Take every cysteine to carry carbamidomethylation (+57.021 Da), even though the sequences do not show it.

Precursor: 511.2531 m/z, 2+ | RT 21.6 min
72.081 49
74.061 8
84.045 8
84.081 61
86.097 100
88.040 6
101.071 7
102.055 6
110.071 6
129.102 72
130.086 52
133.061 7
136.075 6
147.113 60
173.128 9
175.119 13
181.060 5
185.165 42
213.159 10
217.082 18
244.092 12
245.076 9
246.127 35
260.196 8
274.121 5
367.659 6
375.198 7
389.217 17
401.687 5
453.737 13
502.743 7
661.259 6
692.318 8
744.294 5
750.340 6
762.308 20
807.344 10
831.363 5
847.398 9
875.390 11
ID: DEMRETLK (confidence 95%)
Elemental formula: C41H72N12O16S
Calculated mass: 1020.4910 Da
Precursor mass error: +0.6 ppm
Explained intensity: 66%
Backbone bonds with an ion: 5 of 7
From protein: Alanine--tRNA ligase (AARS, A0A671VHR4)
Neutral mass: 1020.492 Da
Order taken from the database: M3-E5
Fragment annotation:
72.081 49 n/a
74.061 8 imm. T
84.045 8 imm. E-H2O
84.081 61 imm. K-NH3
86.097 100 imm. L/I
88.040 6 a1
101.071 7 n/a
102.055 6 imm. E
110.071 6 n/a
129.102 72 y1-H2O
130.086 52 y1-NH3
133.061 7 n/a
136.075 6 n/a
147.113 60 y1
173.128 9 n/a
175.119 13 n/a
181.060 5 n/a
185.165 42 n/a
213.159 10 n/a
217.082 18 a2
244.092 12 n/a
245.076 9 b2
246.127 35 n/a
260.196 8 y2
274.121 5 n/a
367.659 6 n/a
375.198 7 n/a
389.217 17 y6²⁺
401.687 5 n/a
453.737 13 y7²⁺
502.743 7 prec-NH3²⁺
661.259 6 b5
692.318 8 n/a
744.294 5 b6-H2O
750.340 6 n/a
762.308 20 b6
807.344 10 n/a
831.363 5 n/a
847.398 9 a7
875.390 11 b7

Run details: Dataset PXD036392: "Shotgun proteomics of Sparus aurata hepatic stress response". Source organism: Sparus aurata. Sample conditions: material: liver; trial: net handling; time: 45 days. Digest: trypsin. Run on Q Exactive.